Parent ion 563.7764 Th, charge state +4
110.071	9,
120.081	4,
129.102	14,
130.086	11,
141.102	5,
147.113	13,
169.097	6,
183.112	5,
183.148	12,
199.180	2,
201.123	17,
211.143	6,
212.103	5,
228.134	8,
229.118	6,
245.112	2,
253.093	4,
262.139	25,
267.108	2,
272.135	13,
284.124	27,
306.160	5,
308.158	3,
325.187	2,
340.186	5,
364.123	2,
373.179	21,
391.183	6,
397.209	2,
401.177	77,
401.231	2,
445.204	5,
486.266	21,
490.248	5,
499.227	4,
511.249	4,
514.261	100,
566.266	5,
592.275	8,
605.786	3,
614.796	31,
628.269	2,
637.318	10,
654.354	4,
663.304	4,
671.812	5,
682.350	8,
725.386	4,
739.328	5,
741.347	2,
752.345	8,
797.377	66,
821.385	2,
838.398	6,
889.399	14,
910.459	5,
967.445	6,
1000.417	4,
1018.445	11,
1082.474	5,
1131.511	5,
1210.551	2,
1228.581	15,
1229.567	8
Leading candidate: RDELPADLNPLEHDFVEDK (99%)
Monoisotopic mass: 2251.0757 Da
Explained intensity: 91%
Bond coverage: 17 of 18
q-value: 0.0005
Measured neutral mass: 2251.076 Da
Stretches of unproven order: R1-D2
Peak identities: [(110.071, "imm(H)"), (120.081, "imm(F)"), (129.102, "y1-H2O"), (130.086, "y1-NH3"), (141.102, "internal PA-CO"), (147.113, "y1"), (169.097, "internal PA"), (183.148, "internal LP-CO"), (201.123, "internal DL-CO"), (211.143, "internal LP"), (212.103, "internal NP"), (228.134, "internal LN"), (229.118, "internal DL"), (245.112, "y2-NH3"), (253.093, "internal HD"), (262.139, "y2"), (267.108, "internal EH"), (272.135, "b2"), (284.124, "internal PAD"), (306.160, "b5^2"), (325.187, "internal LNP"), (340.186, "internal ELP"), (373.179, "a3"), (391.183, "y3"), (397.209, "internal LPAD"), (401.177, "b3"), (445.204, "y7^2"), (486.266, "a4"), (490.248, "y4"), (499.227, "internal HDFV"), (511.249, "internal PADLN"), (514.261, "b4"), (566.266, "y9^2"), (592.275, "internal PLEHD"), (605.786, "y10-H2O^2"), (614.796, "y10^2"), (637.318, "y5"), (654.354, "a6"), (663.304, "y11-NH3^2"), (671.812, "y11^2"), (682.350, "b6"), (752.345, "y6"), (797.377, "b7"), (821.385, "y14^2"), (889.399, "y7"), (910.459, "b8"), (1018.445, "y8"), (1228.581, "y10")]

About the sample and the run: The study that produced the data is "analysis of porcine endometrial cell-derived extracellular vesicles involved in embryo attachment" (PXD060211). This sample is of Sus scrofa domesticus origin. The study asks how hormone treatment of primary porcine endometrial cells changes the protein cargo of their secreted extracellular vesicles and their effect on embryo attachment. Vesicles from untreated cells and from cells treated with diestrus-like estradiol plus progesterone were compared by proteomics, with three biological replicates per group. Recorded for this sample: strain: primary endometrial cells; material: extracellular vesicles from cell culture medium; medium: DMEM without fetal bovine serum. Enzyme: trypsin. The measurements were made on Q Exactive.